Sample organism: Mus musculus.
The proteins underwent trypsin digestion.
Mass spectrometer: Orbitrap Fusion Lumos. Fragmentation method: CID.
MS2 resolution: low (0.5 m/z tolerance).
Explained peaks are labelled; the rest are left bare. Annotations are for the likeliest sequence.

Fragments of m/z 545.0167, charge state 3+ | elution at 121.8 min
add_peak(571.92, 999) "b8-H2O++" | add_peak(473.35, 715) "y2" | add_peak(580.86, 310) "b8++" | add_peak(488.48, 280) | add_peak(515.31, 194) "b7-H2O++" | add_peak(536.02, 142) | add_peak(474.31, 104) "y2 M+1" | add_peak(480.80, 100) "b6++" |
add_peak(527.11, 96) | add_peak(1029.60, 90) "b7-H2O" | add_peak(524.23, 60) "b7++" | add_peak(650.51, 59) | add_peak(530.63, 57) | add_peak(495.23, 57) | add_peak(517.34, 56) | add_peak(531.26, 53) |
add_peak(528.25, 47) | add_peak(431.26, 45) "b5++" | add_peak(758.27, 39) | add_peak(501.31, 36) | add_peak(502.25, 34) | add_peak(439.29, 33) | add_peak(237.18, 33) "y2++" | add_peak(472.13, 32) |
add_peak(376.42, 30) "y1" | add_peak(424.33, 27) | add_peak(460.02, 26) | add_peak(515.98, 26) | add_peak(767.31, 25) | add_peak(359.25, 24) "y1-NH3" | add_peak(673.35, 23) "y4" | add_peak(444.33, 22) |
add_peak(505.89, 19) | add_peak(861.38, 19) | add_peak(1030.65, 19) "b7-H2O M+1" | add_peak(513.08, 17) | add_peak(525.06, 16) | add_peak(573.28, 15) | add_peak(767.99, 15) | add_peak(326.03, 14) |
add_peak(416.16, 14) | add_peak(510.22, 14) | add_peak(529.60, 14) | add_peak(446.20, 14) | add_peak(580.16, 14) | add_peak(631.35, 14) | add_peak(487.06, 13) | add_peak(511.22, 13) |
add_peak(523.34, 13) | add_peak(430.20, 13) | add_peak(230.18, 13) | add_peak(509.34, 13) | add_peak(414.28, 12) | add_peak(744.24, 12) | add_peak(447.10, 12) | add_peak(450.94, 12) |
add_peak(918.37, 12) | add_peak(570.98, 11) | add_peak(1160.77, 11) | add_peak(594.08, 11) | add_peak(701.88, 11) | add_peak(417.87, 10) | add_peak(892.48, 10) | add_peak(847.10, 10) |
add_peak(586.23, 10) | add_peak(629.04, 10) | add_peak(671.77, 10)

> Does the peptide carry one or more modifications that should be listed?
Yes (a TMT 6/10/11-plex tag on the N-terminus and a TMT 6/10/11-plex tag on K10).

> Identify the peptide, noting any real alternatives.
  [+229.1629]-LLYELVSIPK[+229.1629] (prob. 99%)

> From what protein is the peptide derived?
Proteasome activator complex subunit 4 (Psme4, Q5SSW2), residues 101 to 110.

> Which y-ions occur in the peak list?
y1, y2 and y4.

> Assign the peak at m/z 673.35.
The m/z 673.35 peak is y4, meaning the last 4 residues (SIPK), charge 1+.

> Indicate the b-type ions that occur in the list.
b5, b6, b7 and b8.